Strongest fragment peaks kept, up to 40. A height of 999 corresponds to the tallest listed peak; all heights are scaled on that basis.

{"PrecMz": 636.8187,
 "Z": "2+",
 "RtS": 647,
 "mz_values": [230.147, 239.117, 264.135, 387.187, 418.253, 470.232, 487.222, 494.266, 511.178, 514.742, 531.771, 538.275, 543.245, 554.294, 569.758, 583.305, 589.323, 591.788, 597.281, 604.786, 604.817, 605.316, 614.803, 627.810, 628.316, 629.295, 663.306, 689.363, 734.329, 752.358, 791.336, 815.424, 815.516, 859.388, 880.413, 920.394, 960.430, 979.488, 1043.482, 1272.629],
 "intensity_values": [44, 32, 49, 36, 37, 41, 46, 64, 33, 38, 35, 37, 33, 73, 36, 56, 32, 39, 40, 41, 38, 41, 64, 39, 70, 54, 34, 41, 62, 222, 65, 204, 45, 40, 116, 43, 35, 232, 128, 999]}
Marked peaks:
230.147 → b2
604.817 → parent-CH4SO²⁺
605.316 → parent-CH4SO²⁺ iso1
627.810 → parent-H2O²⁺
734.329 → b6-NH3
752.358 → y6
880.413 → y7
979.488 → y8-CH4SO
1043.482 → y8
1272.629 → parent
ID: TKYQTELSM[Oxidation]R
Conf.: probable, 90%
Formula: C53H89N15O19S; Calculated mass: 1271.6180 Da; Mass error: +3.8 ppm; Backbone bonds with an ion: 3 of 9; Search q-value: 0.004; Source protein: Keratin, type I cuticular Ha4 (Krt34, Q9D646); Measured neutral mass: 1271.623 Da; Order not shown by the fragments: T1-K2, T5-R10

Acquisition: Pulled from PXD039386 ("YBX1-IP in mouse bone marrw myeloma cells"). Species of origin: Mus musculus. Digestion was done with trypsin. How were the spectra acquired? On Q Exactive HF, using CID.